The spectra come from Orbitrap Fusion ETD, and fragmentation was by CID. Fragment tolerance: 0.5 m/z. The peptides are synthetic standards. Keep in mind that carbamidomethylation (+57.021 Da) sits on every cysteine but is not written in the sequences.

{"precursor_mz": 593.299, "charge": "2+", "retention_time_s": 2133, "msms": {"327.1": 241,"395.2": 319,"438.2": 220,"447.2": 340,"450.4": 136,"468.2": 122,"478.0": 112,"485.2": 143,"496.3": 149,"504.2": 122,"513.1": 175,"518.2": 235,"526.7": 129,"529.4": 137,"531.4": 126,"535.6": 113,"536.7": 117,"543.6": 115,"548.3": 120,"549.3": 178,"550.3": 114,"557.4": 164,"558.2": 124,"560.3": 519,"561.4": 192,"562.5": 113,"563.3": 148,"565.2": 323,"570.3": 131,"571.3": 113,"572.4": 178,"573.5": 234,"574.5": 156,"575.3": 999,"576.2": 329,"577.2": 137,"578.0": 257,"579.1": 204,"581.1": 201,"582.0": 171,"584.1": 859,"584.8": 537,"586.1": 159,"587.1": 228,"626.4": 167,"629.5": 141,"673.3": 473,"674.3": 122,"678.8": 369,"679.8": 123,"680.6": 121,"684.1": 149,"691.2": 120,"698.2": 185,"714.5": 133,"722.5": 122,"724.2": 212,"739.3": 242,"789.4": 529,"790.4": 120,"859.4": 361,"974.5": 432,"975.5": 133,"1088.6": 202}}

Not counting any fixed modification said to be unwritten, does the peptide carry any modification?
No modifications to list.

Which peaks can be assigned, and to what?
584.1 → p-18(2+)
560.3 → y5
673.3 → y6
974.5 → y8
859.4 → y7
447.2 → y4
739.3 → b6
327.1 → b3
1088.6 → y9
561.4 → y5 iso1
513.1 → b4
626.4 → b5
485.2 → a4
975.5 → y8 iso1
674.3 → y6 iso1

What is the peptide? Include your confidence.
* PNDWLLNEGK - 0.99